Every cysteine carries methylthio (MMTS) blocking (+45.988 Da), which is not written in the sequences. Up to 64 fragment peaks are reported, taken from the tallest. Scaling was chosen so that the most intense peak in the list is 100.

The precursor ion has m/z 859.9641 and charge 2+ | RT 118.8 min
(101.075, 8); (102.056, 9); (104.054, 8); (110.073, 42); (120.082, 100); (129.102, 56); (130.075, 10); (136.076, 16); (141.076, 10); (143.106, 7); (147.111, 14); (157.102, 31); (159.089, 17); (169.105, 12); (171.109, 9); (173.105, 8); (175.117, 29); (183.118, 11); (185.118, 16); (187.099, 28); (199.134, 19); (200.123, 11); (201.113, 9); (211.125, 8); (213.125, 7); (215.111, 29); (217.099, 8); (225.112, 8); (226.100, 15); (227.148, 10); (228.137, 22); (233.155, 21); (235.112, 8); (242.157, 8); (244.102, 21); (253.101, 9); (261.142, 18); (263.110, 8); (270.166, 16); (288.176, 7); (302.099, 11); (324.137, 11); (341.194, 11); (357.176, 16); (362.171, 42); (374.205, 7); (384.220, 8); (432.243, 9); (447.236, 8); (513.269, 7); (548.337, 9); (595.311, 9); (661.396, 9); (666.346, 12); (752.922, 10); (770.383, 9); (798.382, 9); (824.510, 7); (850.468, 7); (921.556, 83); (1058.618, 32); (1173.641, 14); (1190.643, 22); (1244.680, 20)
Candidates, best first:
1. VDFIADHPYLFLIR, 0.99
Molecular formula: C84H123N19O20
Monoisotopic mass: 1717.9192 Da
Mass error: -3.2 ppm
Intensity explained: 39%
Bond coverage: 8 of 13
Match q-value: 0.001
Order not fixed by the main ion series: V1-D2, Y9-I13
Peak annotations: y1 = 175.117, y6 = 824.510, y7 = 921.556, y8 = 1058.618, y9 = 1173.641, y10 = 1244.680, y12++ = 752.922, b3 = 362.171, b7 = 798.382, a7 = 770.383, internal-PYL = 374.205, immonium H = 110.073, immonium F = 120.082, immonium Y = 136.076

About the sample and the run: Taxon: Solanum tuberosum. Sample conditions: material: tuber tissue. The proteins had been digested by trypsin. MS instrument: Q Exactive.